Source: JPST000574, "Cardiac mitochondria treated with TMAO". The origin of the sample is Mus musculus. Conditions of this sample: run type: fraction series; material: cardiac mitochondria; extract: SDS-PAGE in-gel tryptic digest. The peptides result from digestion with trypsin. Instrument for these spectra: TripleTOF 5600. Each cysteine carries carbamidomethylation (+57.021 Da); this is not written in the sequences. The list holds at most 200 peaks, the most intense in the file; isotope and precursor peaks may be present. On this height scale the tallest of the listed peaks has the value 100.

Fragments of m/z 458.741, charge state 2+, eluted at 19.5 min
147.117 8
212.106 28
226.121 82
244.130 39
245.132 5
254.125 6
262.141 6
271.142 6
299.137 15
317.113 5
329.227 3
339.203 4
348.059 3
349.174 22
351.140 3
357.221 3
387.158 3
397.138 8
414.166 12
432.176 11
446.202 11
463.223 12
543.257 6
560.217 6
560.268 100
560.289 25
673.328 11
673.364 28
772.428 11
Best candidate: GSVLPNSDK
Est. probability: 99%
Modified residues: none
Molecular formula: C38H65N11O15
Share of listed intensity explained: 77%
Cleavages seen: 6 of 8
From protein: Sterol carrier protein 2 (Scp2, P32020)
Taxon: Mus musculus
Fragment matches: int(PN) (212.106) | b3-H2O (226.121) | b3 (244.130) | b3 iso1 (245.132) | y2 (262.141) | int(PNS) (299.137) | int(NSD) (317.113) | b4-H2O (339.203) | y3 (349.174) | b4 (357.221) | int(PNSD) (414.166) | y4 (463.223) | y5 (560.268) | y6 (673.364) | y7 (772.428)